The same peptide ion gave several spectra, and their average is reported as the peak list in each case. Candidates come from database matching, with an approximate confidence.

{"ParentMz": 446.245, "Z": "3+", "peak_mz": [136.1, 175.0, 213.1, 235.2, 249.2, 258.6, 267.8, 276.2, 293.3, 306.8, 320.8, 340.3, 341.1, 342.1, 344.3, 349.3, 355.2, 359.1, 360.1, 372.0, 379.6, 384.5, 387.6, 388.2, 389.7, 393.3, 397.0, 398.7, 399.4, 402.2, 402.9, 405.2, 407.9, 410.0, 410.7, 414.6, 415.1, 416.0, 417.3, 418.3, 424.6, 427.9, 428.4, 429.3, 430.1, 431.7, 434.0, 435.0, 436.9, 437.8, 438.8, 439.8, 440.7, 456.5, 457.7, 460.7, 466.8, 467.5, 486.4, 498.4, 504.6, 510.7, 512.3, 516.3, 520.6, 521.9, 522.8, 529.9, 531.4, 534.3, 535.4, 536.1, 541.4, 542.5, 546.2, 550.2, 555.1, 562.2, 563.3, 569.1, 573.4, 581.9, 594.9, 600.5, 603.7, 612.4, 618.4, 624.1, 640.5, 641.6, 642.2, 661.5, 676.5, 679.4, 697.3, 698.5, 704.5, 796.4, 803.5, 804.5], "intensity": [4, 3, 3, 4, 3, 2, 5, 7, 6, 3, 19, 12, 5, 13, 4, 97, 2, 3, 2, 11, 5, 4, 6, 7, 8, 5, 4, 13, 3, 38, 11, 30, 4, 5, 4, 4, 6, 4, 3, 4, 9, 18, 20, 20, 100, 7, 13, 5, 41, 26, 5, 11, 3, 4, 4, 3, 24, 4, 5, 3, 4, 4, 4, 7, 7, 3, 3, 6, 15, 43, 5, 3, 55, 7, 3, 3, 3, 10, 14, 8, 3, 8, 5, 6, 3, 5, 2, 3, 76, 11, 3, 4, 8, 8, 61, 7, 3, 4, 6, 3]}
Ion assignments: 276.2 [y2+]; 405.2 [y3+]; 534.3 [y4+]; 697.3 [y5+]; 349.3 [y5++]; 796.4 [y6+]; 398.7 [y6++]; 428.4 [b4+]; 541.4 [b5+]; 640.5 [b6+]; 320.8 [b6++]; 803.5 [b7+]; 402.2 [b7++]; 466.8 [b8++]; 531.4 [b9++]; 340.3 [b3-NH3+ or y5-H2O++]; 136.1 [imm Y]; 535.4 [y4+ isotope]; 542.5 [b5+ isotope]; 641.6 [b6+ isotope]; 804.5 [b7+ isotope]
Proposed sequence: RISALVYEETR [99%]
Modifications: none
Matched intensity: 48%
Bond coverage: 6 of 10
Species: Schizosaccharomyces pombe

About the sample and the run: Species of origin: Schizosaccharomyces pombe. Spectra were acquired by CID fragmentation. Fragment masses are of low resolution, good to about 0.5 m/z.